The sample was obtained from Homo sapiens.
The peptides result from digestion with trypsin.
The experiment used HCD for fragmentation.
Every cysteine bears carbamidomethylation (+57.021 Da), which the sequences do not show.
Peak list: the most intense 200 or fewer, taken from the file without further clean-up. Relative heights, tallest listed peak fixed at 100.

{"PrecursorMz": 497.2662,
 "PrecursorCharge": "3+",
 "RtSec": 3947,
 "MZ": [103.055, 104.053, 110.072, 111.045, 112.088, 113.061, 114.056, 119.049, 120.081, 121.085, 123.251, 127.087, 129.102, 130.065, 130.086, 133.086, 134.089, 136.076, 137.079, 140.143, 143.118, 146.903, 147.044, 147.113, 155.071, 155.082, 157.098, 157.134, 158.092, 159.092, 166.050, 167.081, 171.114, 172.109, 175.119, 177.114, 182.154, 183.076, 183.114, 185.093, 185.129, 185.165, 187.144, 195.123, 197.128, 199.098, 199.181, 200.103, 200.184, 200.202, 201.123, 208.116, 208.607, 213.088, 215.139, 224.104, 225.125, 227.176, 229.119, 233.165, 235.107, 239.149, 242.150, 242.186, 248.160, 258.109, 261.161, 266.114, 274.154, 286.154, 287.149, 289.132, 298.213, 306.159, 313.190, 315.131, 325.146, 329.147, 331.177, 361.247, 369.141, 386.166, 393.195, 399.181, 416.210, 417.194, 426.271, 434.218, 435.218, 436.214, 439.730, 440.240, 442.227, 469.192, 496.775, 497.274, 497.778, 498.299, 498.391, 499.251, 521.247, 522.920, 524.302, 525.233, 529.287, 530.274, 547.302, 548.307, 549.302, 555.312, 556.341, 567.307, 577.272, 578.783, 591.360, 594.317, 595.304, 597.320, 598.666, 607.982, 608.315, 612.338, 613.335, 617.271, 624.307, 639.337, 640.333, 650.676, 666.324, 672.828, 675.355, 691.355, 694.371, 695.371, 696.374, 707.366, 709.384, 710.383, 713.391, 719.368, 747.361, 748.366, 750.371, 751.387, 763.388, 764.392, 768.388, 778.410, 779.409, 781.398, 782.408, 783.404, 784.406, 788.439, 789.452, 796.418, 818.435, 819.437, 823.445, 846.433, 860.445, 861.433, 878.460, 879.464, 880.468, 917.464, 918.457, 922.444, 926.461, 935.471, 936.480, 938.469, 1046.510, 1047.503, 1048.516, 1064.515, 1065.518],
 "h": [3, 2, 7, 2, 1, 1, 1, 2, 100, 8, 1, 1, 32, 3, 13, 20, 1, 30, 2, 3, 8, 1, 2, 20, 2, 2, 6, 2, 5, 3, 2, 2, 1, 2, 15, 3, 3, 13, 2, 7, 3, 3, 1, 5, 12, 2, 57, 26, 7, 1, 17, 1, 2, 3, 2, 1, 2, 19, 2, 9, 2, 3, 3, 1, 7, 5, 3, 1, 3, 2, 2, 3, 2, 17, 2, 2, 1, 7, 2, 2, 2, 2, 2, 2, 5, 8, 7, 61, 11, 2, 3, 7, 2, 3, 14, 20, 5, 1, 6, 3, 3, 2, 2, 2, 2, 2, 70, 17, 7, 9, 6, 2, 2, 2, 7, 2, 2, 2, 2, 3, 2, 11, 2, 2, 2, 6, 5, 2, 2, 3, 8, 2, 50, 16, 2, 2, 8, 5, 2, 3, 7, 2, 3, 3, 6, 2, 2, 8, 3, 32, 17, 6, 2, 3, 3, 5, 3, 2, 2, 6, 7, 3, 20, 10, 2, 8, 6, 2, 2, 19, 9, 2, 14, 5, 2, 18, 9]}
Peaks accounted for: 104.053 is imm M; 112.088 is imm R-NH3; 120.081 is imm F; 121.085 is imm F iso1; 127.087 is int GP-CO; 155.082 is int GP; 157.098 is int PS-CO; 157.134 is int IA-CO; 158.092 is y1-NH3; 167.081 is int PS-H2O; 172.109 is int AQ-CO; 175.119 is y1; 185.093 is int PS; 185.129 is int IA; 199.181 is a2; 200.103 is int AQ; 200.184 is a2 iso1; 227.176 is b2; 233.165 is int FL-CO; 235.107 is int SF; 242.150 is int LQ; 258.109 is int QE; 261.161 is int FL; 274.154 is y4(2+); 289.132 is y2-NH3; 298.213 is b3; 306.159 is y2; 313.190 is int IAQ; 315.131 is int QEG; 329.147 is int AQE; 386.166 is int AQEG; 416.210 is y3-H2O; 417.194 is y3-NH3; 426.271 is b4; 434.218 is y3; 435.218 is y3 iso1; 439.730 is y7(2+); 442.227 is int IAQE; 530.274 is y4-NH3; 547.302 is y4; 548.307 is y4 iso1; 555.312 is b5; 594.317 is b6-H2O; 595.304 is b6-NH3; 612.338 is b6; 694.371 is y5; 695.371 is y5 iso1; 696.374 is y5 iso2; 709.384 is b7; 710.383 is b7 iso1; 763.388 is y6-H2O; 764.392 is y6-H2O iso1; 778.410 is b8-H2O; 779.409 is b8-H2O iso1; 781.398 is y6; 782.408 is y6 iso1; 796.418 is b8; 860.445 is y7-H2O; 861.433 is y7-NH3; 878.460 is y7; 879.464 is y7 iso1; 880.468 is y7 iso2; 917.464 is y8-H2O; 926.461 is b9-NH3; 935.471 is y8; 936.480 is y8 iso1; 1046.510 is y9-H2O; 1064.515 is y9; 1065.518 is y9 iso1
Likeliest peptide: LIAQEGPSFLQMR 99%
Share of listed intensity explained: 63%; Organism: Homo sapiens; Residues the ladder does not order: none